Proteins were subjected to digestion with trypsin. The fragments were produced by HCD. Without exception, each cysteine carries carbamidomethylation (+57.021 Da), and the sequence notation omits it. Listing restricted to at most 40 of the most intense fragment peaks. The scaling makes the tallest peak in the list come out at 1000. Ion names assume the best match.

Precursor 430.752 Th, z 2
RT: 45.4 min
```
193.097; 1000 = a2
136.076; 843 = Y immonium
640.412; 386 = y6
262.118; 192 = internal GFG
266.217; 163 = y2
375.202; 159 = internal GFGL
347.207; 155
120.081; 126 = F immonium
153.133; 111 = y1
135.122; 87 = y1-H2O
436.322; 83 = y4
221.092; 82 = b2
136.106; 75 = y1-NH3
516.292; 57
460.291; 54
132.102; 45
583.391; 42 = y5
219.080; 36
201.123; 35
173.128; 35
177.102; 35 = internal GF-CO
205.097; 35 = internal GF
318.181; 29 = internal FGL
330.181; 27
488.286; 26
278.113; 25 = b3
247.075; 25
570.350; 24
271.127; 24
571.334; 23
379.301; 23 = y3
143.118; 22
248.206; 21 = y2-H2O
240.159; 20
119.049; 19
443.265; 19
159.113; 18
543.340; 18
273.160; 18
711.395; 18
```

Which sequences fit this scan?
GYGFGLIK[Label:13C(6)]
Chance of being right: 99%

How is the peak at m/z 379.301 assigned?
At m/z 379.301: y3, corresponding to the last 3 residues (LIK), charge 1+.

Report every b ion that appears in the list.
b2 and b3.